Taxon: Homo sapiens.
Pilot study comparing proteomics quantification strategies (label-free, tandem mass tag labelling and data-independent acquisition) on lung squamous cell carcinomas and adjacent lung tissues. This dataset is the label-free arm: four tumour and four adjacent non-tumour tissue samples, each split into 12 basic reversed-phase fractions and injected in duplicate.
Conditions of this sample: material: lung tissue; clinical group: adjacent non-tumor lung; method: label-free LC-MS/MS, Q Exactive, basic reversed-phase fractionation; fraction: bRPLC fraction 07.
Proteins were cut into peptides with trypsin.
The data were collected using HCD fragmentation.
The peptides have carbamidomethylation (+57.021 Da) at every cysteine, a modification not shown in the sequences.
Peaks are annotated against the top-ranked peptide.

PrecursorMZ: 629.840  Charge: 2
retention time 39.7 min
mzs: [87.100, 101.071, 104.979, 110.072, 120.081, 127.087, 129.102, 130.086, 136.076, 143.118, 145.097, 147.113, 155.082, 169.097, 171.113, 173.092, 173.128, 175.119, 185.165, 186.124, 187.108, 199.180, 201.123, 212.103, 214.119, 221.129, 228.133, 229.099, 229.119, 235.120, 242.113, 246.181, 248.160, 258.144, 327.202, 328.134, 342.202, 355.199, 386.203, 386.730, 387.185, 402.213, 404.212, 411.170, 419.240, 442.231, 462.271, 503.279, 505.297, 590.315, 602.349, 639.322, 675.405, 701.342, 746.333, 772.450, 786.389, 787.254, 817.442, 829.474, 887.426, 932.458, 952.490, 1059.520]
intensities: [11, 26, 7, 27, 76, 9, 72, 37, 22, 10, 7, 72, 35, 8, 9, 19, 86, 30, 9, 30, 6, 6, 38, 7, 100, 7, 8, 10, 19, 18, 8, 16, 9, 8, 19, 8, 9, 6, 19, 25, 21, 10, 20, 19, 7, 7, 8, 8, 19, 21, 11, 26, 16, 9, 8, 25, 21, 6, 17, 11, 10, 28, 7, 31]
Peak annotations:
147.113 → y1 +K
404.212 → y3 +QE
503.279 → y4 +V
590.315 → y5 +S
817.442 → y7 +VQ
932.458 → y8 +D
214.119 → b2 +[+43.0058]-GI
327.202 → b3 +L
442.231 → b4 +D
129.102 → y1-H2O
130.086 → y1-NH3
258.144 → y2-H2O
386.203 → y3-H2O
387.185 → y3-NH3
701.342 → y6-NH3
186.124 → a2
342.202 → int ILD
101.071 → Imm-Q
Proposed sequence: [+43.0058]-GILDVQSVQEK (strong, 90%)
Cleavages seen: 7 of 10 | Protein match: Small VCP/p97-interacting protein (SVIP, Q8NHG7) | Location: 40-50 | Species: Homo sapiens | Order taken from the database: G1-I2, V5-Q6, Q9-E10